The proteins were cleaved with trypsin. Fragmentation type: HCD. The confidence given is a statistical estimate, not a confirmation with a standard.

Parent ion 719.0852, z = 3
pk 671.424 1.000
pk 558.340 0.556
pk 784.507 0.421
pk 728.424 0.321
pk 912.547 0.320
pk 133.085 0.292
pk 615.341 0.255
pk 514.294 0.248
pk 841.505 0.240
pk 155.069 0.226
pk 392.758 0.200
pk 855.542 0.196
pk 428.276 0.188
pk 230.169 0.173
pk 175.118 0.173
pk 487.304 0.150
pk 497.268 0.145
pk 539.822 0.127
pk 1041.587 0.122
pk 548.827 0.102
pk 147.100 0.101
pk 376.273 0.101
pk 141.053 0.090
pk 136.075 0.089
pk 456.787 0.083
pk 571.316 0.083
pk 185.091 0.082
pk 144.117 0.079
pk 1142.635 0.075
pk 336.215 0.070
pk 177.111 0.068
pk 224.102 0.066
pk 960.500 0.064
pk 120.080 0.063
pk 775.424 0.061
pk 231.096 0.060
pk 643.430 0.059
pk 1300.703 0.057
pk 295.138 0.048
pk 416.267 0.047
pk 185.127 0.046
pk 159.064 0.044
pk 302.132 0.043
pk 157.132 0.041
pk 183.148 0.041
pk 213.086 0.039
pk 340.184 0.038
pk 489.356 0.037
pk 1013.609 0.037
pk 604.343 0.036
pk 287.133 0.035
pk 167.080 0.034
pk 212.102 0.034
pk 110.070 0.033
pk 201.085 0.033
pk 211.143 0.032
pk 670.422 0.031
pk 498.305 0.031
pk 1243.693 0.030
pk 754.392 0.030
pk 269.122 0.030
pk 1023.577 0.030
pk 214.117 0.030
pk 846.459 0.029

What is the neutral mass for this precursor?
2154.234 Da, from (m/z − 1.00728) × 3.

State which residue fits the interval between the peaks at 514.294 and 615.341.
Gap 101.047: threonine (T), residue mass 101.048.

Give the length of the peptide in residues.
The peptide is 19 residues long.

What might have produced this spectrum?
[+229.1629]-SVAALLAGTTEAILTPLER [0.99]

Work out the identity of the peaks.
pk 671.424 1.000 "b5"
pk 558.340 0.556 "b4"
pk 784.507 0.421 "b6"
pk 728.424 0.321 "y6"
pk 912.547 0.320 "y8"
pk 133.085 0.292 "unassigned"
pk 615.341 0.255 "y5"
pk 514.294 0.248 "y4"
pk 841.505 0.240 "y7"
pk 155.069 0.226 "unassigned"
pk 392.758 0.200 "unassigned"
pk 855.542 0.196 "b7"
pk 428.276 0.188 "unassigned"
pk 230.169 0.173 "intact tag"
pk 175.118 0.173 "y1"
pk 487.304 0.150 "b3"
pk 497.268 0.145 "y4-NH3"
pk 539.822 0.127 "unassigned"
pk 1041.587 0.122 "y9"
pk 548.827 0.102 "unassigned"
pk 147.100 0.101 "unassigned"
pk 376.273 0.101 "unassigned"
pk 141.053 0.090 "unassigned"
pk 136.075 0.089 "unassigned"
pk 456.787 0.083 "unassigned"
pk 571.316 0.083 "unassigned"
pk 185.091 0.082 "unassigned"
pk 144.117 0.079 "unassigned"
pk 1142.635 0.075 "y10"
pk 336.215 0.070 "unassigned"
pk 177.111 0.068 "unassigned"
pk 224.102 0.066 "unassigned"
pk 960.500 0.064 "unassigned"
pk 120.080 0.063 "unassigned"
pk 775.424 0.061 "unassigned"
pk 231.096 0.060 "TE internal"
pk 643.430 0.059 "a5"
pk 1300.703 0.057 "y12"
pk 295.138 0.048 "unassigned"
pk 416.267 0.047 "b2"
pk 185.127 0.046 "AL internal"
pk 159.064 0.044 "unassigned"
pk 302.132 0.043 "TEA internal"
pk 157.132 0.041 "AL-CO internal"
pk 183.148 0.041 "PL-CO internal"
pk 213.086 0.039 "TE-H2O internal"
pk 340.184 0.038 "PLE internal"
pk 489.356 0.037 "unassigned"
pk 1013.609 0.037 "b9"
pk 604.343 0.036 "unassigned"
pk 287.133 0.035 "y2-NH3"
pk 167.080 0.034 "unassigned"
pk 212.102 0.034 "unassigned"
pk 110.070 0.033 "unassigned"
pk 201.085 0.033 "EA internal"
pk 211.143 0.032 "PL internal"
pk 670.422 0.031 "unassigned"
pk 498.305 0.031 "unassigned"
pk 1243.693 0.030 "b11"
pk 754.392 0.030 "unassigned"
pk 269.122 0.030 "unassigned"
pk 1023.577 0.030 "y9-H2O"
pk 214.117 0.030 "unassigned"
pk 846.459 0.029 "unassigned"

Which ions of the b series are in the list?
b2, b3, b4, b5, b6, b7, b9 and b11.

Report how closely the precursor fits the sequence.
Since the calculated m/z is 719.0894, the error works out to -5.8 ppm.